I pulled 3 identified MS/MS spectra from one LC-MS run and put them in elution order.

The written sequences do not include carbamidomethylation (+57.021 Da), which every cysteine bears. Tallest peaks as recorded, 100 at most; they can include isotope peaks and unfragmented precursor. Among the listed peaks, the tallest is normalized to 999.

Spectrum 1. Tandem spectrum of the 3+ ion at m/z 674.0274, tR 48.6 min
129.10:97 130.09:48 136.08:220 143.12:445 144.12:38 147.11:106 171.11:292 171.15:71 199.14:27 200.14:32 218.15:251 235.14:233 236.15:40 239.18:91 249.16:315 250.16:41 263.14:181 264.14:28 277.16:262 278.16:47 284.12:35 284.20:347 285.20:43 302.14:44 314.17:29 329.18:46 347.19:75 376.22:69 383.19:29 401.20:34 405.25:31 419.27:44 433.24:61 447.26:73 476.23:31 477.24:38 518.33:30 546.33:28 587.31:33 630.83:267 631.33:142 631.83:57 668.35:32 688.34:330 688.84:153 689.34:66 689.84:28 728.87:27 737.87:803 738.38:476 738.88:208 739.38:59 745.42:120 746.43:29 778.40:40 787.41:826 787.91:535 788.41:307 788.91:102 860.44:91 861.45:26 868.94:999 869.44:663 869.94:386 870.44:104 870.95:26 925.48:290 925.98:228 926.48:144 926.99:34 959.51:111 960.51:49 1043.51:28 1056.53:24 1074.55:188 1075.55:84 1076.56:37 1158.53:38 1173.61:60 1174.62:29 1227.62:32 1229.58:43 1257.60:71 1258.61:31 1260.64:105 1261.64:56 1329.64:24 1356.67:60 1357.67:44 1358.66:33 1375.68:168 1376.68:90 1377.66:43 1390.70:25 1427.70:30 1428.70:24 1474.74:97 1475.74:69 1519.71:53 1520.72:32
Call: GIIYVVDSVDVDRLEEAK, probability 99%
Ions assigned: y15++ at 868.94; y14++ at 787.41; y13++ at 737.87; y15++ M+1 at 869.44; y14++ M+1 at 787.91; y13++ M+1 at 738.38; a2 at 143.12; y15++ M+2 at 869.94; b3 at 284.20; y12++ at 688.34; internal IY-CO at 249.16; y14++ M+2 at 788.41; b2 at 171.11; y16++ at 925.48; y11++ at 630.83; internal IY at 277.16; y2 at 218.15; internal YV-CO at 235.14; y16++ M+1 at 925.98; immonium Y at 136.08; y13++ M+2 at 738.88; y9 at 1074.55; internal YV at 263.14; y12 at 1375.68; y12++ M+1 at 688.84; y16++ M+2 at 926.48; y11++ M+1 at 631.33; y6 at 745.42; y8 at 959.51; y1 at 147.11; y11 at 1260.64; y15++ M+3 at 870.44; y14++ M+3 at 788.91; y13 at 1474.74; y1-H2O at 129.10; y7 at 860.44; y12 M+1 at 1376.68; y9 M+1 at 1075.55; y3 at 347.19; b4 at 447.26; internal VV-CO at 171.15; y13 M+1 at 1475.74; internal IYV at 376.22; y12++ M+2 at 689.34; y10 at 1173.61; y13++ M+3 at 739.38; y11 M+1 at 1261.64; y1-NH3 at 130.09; internal IY M+1 at 278.16; y3-H2O at 329.18; internal VDS at 302.14; a4 at 419.27; b3 M+1 at 285.20; internal IY-CO M+1 at 250.16; y14-H2O++ at 778.40; internal YV-CO M+1 at 236.15; internal YVVD at 477.24; a2 M+1 at 144.12; y9 M+2 at 1076.56; internal VDS-H2O at 284.12; internal VVDS at 401.20; y16++ M+3 at 926.99; y10++ at 587.31; prec-NH3+++ at 668.35; y2-H2O at 200.14; y4 at 476.23; a5 at 518.33; y10 M+1 at 1174.62; y6 M+1 at 746.43; internal VVD at 314.17; y12++ M+3 at 689.84; internal YV M+1 at 264.14; b5 at 546.33; internal VV at 199.14; y13-H2O++ at 728.87; y7 M+1 at 861.45; y9-H2O at 1056.53

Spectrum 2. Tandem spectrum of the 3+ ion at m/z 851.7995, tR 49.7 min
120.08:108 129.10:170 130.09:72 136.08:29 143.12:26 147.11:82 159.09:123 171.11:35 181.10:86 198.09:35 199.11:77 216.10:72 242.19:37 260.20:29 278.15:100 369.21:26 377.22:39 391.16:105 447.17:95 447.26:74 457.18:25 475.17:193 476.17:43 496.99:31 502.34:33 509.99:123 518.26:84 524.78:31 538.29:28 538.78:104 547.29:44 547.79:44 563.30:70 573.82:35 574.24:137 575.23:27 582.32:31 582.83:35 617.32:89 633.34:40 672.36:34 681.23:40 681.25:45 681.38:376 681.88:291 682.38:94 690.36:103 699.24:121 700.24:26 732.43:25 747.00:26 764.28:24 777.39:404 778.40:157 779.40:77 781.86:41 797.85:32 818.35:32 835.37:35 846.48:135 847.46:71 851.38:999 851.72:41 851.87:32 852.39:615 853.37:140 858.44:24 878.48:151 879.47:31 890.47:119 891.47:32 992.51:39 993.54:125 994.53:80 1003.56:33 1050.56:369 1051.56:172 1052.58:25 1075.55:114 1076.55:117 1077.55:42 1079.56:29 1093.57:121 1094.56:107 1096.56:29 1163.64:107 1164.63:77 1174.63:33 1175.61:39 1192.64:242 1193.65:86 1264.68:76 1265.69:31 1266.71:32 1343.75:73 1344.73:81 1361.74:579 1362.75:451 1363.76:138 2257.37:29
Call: LKFNEFVNTVPTIGFN(deam)TEKIKL, probability 90%
Ions assigned: y12 at 1361.74; y12 M+1 at 1362.75; y12++ at 681.38; y9 at 1050.56; y12++ M+1 at 681.88; b10 at 1192.64; y9 M+1 at 1051.56; b7 at 878.48; y12 M+2 at 1363.76; y7 at 846.48; y8 at 993.54; b9 at 1093.57; b9-NH3 at 1076.55; b9-H2O at 1075.55; immonium F at 120.08; y10 at 1163.64; b9-NH3++ at 538.78; y12++ M+2 at 682.38; b10 M+1 at 1193.65; internal PT-H2O at 181.10; y12-NH3 at 1344.73; y8 M+1 at 994.53; a10 at 1164.63; internal PT at 199.11; y12-H2O at 1343.75; internal NT at 216.10; b9++ at 547.29; b9++ M+1 at 547.79; b9-NH3 M+1 at 1077.55; b8 at 992.51; b10-NH3 at 1175.61; b2 at 242.19; internal IG at 171.11; y10-NH3++ at 573.82; y10++ M+1 at 582.83; internal NT-H2O at 198.09; y12-H2O++ at 672.36; b10-H2O at 1174.63; y10++ at 582.32; b7 M+1 at 879.47; y2 at 260.20; b9-H2O++ at 538.29; internal IG-CO at 143.12

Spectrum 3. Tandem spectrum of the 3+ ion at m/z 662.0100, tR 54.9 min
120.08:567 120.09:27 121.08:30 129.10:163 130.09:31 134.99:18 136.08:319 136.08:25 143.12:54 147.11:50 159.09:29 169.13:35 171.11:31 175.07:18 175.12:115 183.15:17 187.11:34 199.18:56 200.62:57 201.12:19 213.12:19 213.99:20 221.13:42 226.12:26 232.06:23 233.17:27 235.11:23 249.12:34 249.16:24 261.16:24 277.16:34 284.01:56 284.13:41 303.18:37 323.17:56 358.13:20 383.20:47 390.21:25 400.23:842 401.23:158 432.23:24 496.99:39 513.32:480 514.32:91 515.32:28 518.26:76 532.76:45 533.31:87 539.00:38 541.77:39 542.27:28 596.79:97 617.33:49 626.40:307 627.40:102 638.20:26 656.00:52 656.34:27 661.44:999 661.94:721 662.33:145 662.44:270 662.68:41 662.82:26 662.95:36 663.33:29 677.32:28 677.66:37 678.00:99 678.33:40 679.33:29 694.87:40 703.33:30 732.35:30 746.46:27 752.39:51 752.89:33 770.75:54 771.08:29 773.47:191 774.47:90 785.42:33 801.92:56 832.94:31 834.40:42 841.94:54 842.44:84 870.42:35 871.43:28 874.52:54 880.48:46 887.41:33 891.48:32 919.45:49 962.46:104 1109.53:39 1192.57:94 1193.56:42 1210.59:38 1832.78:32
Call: AGPPPIQDGEFTFLLPAGR isolated at M+1, probability 85%; other, probability 15%
Ions assigned: y4 at 400.23; immonium F at 120.08; y5 at 513.32; y6 at 626.40; y7 at 773.47; y4 M+1 at 401.23; y1 at 175.12; b10 at 962.46; y6 M+1 at 627.40; b12-H2O at 1192.57; y5 M+1 at 514.32; y7 M+1 at 774.47; b6 at 533.31; y4++ at 200.62; b4 at 323.17; y8 at 874.52; y4-NH3 at 383.20; b12-H2O M+1 at 1193.56; internal FT-CO at 221.13; b11 at 1109.53; b12 at 1210.59; y3 at 303.18; internal FT at 249.12; immonium F M+1 at 121.08; y5 M+2 at 515.32; internal FL-CO at 233.17; b3 at 226.12; internal FL at 261.16; y4++ M+1 at 201.12

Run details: The biological material was derived from Homo sapiens. The peptide ions were fragmented by HCD.